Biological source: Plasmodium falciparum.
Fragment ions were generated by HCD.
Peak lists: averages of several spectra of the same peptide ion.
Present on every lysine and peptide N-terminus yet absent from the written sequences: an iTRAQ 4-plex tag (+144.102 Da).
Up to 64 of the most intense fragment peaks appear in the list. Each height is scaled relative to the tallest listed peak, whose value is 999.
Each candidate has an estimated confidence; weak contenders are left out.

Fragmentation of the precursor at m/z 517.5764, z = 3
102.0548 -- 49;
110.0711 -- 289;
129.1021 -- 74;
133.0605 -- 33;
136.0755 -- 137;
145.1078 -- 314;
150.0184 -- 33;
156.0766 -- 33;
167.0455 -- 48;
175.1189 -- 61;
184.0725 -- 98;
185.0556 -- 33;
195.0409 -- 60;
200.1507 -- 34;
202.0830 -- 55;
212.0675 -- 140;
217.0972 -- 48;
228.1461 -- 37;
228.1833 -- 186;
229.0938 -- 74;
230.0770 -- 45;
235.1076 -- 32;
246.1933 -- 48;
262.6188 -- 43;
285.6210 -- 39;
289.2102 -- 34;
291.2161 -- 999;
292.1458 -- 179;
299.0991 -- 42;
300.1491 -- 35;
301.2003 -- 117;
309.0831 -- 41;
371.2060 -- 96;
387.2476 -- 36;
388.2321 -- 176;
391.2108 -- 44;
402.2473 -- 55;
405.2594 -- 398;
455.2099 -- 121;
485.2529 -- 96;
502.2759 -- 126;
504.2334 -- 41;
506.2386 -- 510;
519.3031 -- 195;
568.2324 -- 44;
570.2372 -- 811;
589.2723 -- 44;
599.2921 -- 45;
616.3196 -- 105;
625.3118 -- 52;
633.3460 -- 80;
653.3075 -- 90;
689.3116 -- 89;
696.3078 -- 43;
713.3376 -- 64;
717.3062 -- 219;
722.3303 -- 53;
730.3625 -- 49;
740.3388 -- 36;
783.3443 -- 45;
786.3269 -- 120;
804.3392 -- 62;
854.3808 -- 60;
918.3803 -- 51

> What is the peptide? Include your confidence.
* M[Oxidation]YDFSNNNNK, probability 99%

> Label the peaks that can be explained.
136.0755,Y immonium
145.1078,intact tag
184.0725,internal SN-H2O
202.0830,internal SN
217.0972,internal FS-H2O
229.0938,internal NN
235.1076,internal FS
291.2161,y1
292.1458,b1
387.2476,y2-H2O
388.2321,y2-NH3
391.2108,b2-CH4SO
405.2594,y2
455.2099,b2
502.2759,y3-NH3
506.2386,b3-CH4SO
519.3031,y3
570.2372,b3
616.3196,y4-NH3
633.3460,y4
653.3075,b4-CH4SO
689.3116,a4
717.3062,b4
730.3625,y5-NH3
740.3388,b5-CH4SO
786.3269,b5-H2O
804.3392,b5
854.3808,b6-CH4SO
918.3803,b6

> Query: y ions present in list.
y1, y2, y3 and y4.

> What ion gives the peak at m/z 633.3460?
The ion at m/z 633.3460 is y4, corresponding to the last 4 residues (NNNK), charge 1+.